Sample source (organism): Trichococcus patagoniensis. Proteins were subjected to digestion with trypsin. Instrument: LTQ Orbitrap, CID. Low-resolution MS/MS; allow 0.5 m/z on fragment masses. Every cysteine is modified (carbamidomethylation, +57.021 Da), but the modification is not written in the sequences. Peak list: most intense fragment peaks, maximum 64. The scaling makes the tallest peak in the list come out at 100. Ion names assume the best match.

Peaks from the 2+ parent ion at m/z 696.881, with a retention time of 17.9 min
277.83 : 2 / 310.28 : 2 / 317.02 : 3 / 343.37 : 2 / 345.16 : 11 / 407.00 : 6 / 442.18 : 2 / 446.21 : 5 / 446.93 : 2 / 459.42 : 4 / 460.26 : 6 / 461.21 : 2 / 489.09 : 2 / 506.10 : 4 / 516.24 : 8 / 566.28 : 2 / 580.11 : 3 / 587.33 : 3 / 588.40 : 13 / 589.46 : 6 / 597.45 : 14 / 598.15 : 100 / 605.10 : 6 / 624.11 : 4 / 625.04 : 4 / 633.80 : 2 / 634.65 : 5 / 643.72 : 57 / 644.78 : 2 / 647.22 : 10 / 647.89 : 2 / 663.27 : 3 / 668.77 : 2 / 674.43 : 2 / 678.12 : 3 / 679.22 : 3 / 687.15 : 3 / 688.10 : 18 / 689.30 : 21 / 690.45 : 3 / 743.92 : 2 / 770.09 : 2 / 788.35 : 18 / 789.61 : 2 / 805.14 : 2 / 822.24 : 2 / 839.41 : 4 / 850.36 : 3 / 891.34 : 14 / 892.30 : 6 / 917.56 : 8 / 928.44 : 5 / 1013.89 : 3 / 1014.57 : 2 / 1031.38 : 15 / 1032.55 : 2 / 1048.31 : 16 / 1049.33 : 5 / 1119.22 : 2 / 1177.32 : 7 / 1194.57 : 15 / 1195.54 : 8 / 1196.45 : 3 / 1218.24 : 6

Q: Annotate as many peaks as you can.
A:
345.16 → y3 +AVR
460.26 → y4 +D
588.40 → y5 +K
689.30 → y6 +T
788.35 → y7 +V
917.56 → y8 +E
516.24 → y9++ +N
1194.57 → y10 +Y
598.15 → y10++
647.22 → y11++ +V
605.10 → b5
805.14 → b7 +VT
1048.31 → b9 +KD
1014.57 → y9-NH3
587.33 → b5-H2O
687.15 → b6-NH3
1031.38 → y9 or b9-NH3
688.10 → precursor-H2O++
461.21 → y4 isotope
589.46 → y5 isotope
690.45 → y6 isotope
1049.33 → b9 isotope
1195.54 → y10 isotope

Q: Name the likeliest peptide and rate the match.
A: VVYNEVTKDAVR
Est. probability: 99%

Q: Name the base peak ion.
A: That peak, m/z 598.15, is y10++: the last 10 residues (YNEVTKDAVR), charge 2+.

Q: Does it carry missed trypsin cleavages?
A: Uncut after K8; total 1.

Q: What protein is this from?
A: DNA topoisomerase 1 (topA, A0A2T5IKX9), residues 109 to 120.

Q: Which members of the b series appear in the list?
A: b5, b7 and b9.